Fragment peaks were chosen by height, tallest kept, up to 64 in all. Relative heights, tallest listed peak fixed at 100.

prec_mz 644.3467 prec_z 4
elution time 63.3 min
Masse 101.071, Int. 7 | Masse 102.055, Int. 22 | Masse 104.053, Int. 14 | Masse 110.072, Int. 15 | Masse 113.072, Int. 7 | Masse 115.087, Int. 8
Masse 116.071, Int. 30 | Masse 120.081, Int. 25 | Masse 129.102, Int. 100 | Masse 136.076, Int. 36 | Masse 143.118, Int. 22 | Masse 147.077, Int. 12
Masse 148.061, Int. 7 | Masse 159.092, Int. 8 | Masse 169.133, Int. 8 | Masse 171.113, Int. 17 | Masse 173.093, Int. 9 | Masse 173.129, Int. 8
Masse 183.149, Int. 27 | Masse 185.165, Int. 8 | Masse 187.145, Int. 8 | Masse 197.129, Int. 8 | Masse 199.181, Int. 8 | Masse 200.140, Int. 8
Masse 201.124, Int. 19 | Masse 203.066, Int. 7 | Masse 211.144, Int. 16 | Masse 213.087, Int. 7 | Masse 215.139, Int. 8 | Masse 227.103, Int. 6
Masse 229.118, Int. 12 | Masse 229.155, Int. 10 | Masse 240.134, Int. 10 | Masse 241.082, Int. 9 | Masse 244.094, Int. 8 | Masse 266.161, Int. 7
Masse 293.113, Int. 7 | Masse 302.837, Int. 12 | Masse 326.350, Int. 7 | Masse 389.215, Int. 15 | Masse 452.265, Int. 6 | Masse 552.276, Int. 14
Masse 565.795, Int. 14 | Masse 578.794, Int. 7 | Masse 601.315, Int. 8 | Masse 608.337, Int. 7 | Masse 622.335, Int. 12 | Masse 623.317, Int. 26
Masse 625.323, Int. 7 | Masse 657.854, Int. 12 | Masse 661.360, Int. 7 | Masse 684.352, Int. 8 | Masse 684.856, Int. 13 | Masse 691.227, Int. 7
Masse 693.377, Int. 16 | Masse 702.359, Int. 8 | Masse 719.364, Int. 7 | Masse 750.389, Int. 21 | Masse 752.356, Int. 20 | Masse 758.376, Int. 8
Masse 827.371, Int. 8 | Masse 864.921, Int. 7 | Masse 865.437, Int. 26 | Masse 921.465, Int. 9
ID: KMKGSLEDQIIAANPLLEAYGNAK (probable, 90%)
PTMs: none; Monoisotopic mass: 2573.3523 Da; Precursor error: +2.1 ppm; Intensity explained: 47%; Protein match: Slow skeletal muscle myosin heavy chain (F6KPD8); Residues: 213-236; Measured neutral mass: 2573.358 Da; Stretches of unproven order: K1-I10, P15-L16, G21-K24
Fragment assignments: imm(Q) at 101.071, imm(E) at 102.055, imm(M) at 104.053, y1-H2O at 129.102, imm(Y) at 136.076, y2-H2O at 200.140, y2-NH3 at 201.124, y4 at 389.215, y5 at 552.276, b10^2+ at 565.795, b17^3+ at 608.337, b11^2+ at 622.335, y6 at 623.317, b12^2+ at 657.854, b13-NH3^2+ at 684.856, b13^2+ at 693.377, b14^2+ at 750.389, y7 at 752.356, y8 at 865.437

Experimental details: This one is from Siniperca chuatsi. Fish homogenised in 0.01 M HCl, ethanol precipitation of protein, desalting, lyophilisation, Oasis HLB and MCX cleanup; Easy-nLC 1200 C18 90 min gradient, Q Exactive HF-X positive mode, m/z 350-1500, data-dependent top-20 MS/MS. Recorded for this sample: material: fermented fish (Chouguiyu); treatment: spontaneous fermentation; time: 8 days fermentation; extract: peptide extract (0.01 M HCl, ethanol deproteinised). Was there a digestion step? No, the peptides were measured without protease treatment. Ions fragmented via HCD.